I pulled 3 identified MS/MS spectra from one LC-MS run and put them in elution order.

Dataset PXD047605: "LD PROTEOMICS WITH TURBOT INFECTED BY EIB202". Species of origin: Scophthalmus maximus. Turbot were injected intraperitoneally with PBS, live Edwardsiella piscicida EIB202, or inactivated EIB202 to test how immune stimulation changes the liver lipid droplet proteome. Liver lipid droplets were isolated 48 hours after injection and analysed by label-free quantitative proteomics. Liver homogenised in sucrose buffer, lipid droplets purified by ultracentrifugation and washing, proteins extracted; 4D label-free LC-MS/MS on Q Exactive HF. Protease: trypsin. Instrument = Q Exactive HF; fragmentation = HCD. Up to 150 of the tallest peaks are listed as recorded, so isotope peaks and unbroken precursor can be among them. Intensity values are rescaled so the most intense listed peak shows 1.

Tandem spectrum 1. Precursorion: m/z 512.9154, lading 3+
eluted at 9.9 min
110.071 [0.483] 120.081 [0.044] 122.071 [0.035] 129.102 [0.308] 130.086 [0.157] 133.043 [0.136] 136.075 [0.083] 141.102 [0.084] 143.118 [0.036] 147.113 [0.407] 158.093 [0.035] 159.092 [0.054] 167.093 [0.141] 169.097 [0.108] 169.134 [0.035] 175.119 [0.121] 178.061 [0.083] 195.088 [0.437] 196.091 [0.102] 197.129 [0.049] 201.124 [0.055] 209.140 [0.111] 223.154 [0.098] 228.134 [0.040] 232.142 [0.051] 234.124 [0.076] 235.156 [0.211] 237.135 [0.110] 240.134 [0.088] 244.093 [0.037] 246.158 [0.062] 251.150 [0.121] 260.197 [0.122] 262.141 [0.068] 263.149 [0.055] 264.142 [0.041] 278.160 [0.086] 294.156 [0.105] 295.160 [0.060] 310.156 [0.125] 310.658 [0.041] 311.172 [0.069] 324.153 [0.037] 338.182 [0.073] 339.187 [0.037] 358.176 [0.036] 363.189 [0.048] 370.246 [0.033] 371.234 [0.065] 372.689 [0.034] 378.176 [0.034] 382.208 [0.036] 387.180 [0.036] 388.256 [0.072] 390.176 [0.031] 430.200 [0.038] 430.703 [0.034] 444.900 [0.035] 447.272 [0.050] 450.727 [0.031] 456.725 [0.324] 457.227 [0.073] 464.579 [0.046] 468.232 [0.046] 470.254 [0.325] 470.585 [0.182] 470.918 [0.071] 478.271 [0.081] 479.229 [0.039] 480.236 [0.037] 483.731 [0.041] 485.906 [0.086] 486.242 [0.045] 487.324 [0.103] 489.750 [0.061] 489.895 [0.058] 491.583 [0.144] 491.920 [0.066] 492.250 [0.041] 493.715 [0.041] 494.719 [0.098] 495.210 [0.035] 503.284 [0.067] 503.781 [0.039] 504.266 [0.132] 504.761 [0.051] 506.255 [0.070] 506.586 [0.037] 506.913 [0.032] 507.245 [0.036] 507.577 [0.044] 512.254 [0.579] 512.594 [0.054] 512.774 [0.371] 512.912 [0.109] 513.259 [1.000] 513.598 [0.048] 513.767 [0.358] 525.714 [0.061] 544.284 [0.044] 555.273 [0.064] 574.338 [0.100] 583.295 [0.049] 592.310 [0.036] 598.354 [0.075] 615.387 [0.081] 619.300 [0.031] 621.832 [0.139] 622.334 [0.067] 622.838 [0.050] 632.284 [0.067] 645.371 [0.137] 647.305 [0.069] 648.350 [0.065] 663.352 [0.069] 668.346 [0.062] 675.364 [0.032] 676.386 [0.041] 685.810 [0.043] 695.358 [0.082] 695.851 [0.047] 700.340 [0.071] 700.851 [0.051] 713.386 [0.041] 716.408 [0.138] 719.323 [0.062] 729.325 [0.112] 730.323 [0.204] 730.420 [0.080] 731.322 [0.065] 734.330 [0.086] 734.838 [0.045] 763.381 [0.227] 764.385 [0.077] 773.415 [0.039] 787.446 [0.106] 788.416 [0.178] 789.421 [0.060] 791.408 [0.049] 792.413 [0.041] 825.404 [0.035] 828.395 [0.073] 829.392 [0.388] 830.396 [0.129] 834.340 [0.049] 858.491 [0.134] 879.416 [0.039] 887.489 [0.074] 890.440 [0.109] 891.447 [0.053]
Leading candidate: M[Oxidation]M[Oxidation]RPVC[Carbamidomethyl]DQVQIK
Chance of being right: 99%
Precursor error: -1.0 ppm
Observed mass: 1535.724 Da
Stretches of unproven order: R3-V5
Fragment assignments: [(147.113, "y1 +K"), (260.197, "y2 +I"), (388.256, "y3 +Q"), (487.324, "y4 +V"), (615.387, "y5 +Q"), (730.420, "y6 +D"), (890.440, "y7 +C[Carbamidomethyl]"), (621.832, "y10++ +RPV"), (695.358, "y11++ +M[Oxidation]"), (647.305, "b5"), (324.153, "b5++"), (525.714, "b8++ +C[Carbamidomethyl]DQ"), (129.102, "y1-H2O"), (130.086, "y1-NH3"), (370.246, "y3-H2O"), (371.234, "y3-NH3"), (598.354, "y5-NH3"), (713.386, "y6-NH3"), (663.352, "y11-CH4SO++"), (387.180, "b3-CH4SO"), (491.583, "p-CH4SO+++"), (506.913, "p-H2O+++"), (507.245, "p-NH3+++"), (133.043, "immonium C(cam)"), (491.920, "p-CH4SO+++ isotope"), (492.250, "p-CH4SO+++ 2nd isotope"), (507.577, "p-NH3+++ isotope"), (622.334, "y10++ isotope"), (622.838, "y10++ 2nd isotope"), (891.447, "y7 isotope")]

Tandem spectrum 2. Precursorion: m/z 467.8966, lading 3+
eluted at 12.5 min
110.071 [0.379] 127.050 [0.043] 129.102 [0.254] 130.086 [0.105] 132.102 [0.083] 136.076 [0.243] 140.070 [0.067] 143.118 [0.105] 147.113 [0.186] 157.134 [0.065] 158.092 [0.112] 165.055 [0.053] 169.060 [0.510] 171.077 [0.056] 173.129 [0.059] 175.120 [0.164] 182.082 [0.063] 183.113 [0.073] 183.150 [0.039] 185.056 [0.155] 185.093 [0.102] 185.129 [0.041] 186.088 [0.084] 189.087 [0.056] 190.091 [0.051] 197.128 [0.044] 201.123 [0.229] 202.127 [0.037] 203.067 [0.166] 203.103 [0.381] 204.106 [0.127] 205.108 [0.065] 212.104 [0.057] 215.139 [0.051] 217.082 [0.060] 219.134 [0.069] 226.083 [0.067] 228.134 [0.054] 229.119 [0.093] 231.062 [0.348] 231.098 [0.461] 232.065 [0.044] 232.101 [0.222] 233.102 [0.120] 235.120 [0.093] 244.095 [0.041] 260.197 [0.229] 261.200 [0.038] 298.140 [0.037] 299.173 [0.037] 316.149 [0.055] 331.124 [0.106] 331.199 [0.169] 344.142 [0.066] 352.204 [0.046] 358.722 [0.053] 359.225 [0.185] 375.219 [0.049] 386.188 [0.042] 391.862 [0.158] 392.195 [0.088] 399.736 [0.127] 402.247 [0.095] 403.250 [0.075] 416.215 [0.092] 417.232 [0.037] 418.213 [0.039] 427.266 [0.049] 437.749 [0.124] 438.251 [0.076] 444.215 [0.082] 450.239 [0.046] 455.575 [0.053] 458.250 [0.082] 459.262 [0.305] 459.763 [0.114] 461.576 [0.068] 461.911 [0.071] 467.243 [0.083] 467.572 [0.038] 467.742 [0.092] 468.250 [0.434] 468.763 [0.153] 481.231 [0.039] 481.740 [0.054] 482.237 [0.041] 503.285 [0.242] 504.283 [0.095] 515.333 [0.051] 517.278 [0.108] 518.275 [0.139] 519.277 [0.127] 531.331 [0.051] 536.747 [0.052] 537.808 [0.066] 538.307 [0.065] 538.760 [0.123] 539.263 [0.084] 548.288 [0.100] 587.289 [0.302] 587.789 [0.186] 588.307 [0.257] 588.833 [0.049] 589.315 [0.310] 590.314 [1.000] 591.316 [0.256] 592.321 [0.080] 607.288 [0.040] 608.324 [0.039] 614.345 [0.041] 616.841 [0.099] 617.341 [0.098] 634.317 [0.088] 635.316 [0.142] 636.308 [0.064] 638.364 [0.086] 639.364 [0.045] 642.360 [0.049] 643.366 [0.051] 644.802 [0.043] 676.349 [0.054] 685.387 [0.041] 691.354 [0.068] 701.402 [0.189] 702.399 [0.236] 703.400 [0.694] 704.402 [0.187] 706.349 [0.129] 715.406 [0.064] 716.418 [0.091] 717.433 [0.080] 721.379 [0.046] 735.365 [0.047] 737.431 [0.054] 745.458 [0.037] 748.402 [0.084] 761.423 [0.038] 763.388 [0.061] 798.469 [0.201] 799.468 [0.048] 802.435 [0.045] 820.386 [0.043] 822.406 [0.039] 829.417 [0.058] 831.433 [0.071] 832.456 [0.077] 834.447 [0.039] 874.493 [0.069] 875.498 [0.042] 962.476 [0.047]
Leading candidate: LDPNMDKDNLAR
Chance of being right: 90%
Precursor error: -2.7 ppm
Observed mass: 1400.668 Da
Stretches of unproven order: D8-A11
Fragment assignments: [(175.120, "y1 +R"), (588.307, "y5"), (716.418, "y6 +K"), (831.433, "y7 +D"), (416.215, "y7++"), (962.476, "y8 +M"), (481.740, "y8++"), (538.760, "y9++ +N"), (587.289, "y10++ +P"), (391.862, "y10+++"), (644.802, "y11++ +D"), (229.119, "b2 +LD"), (158.092, "y1-NH3"), (201.123, "a2"), (202.127, "a2 isotope"), (392.195, "y10+++ isotope"), (482.237, "y8++ isotope"), (539.263, "y9++ isotope"), (587.789, "y10++ isotope")]

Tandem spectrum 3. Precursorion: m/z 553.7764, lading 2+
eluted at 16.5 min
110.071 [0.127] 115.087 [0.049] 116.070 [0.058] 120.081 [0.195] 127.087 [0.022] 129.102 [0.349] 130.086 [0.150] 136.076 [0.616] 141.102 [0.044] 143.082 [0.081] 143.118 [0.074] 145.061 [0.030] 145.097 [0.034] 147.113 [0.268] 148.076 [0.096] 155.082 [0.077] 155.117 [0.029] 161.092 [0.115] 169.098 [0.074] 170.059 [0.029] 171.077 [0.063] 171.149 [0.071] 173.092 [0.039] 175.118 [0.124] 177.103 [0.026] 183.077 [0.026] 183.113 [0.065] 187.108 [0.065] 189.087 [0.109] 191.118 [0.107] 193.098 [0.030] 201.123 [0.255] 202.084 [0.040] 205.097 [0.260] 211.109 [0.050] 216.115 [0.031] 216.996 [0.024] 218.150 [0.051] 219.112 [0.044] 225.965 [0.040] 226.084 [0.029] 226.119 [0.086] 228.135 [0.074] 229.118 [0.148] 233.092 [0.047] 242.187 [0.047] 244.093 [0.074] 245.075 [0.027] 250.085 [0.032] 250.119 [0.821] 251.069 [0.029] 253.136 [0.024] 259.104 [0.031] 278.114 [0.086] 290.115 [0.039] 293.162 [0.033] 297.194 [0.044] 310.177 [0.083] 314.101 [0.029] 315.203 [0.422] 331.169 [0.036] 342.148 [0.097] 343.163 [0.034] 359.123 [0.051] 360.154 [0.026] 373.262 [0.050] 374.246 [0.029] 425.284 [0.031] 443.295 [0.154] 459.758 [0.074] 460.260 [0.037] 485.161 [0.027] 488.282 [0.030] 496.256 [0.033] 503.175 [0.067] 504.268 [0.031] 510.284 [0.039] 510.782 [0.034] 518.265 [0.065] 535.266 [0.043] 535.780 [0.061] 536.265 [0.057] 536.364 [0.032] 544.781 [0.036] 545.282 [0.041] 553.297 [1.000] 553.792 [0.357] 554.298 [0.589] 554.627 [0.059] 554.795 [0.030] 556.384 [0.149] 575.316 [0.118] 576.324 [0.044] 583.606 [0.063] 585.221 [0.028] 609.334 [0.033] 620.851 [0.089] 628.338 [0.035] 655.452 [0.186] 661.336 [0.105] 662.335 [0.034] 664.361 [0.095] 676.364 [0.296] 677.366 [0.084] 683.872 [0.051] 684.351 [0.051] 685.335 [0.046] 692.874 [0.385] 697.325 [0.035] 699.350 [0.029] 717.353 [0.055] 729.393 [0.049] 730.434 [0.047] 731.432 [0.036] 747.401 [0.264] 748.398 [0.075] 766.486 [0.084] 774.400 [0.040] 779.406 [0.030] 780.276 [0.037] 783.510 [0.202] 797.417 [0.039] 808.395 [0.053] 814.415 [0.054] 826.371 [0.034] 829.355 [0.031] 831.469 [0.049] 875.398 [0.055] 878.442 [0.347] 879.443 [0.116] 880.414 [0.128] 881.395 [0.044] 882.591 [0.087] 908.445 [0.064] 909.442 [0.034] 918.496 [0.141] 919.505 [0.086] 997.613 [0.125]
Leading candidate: EVMATSDVVR
Chance of being right: 90%
Precursor error: -5.0 ppm
Observed mass: 1105.538 Da
Stretches of unproven order: E1-V2, D7-V9
Fragment assignments: [(175.118, "y1 +R"), (488.282, "y4 +DVV"), (575.316, "y5 +S"), (676.364, "y6 +T"), (747.401, "y7 +A"), (878.442, "y8 +M"), (229.118, "b2 +EV"), (729.393, "y7-H2O"), (211.109, "b2-H2O"), (342.148, "b3-H2O"), (201.123, "a2"), (576.324, "y5 isotope"), (677.366, "y6 isotope"), (879.443, "y8 isotope")]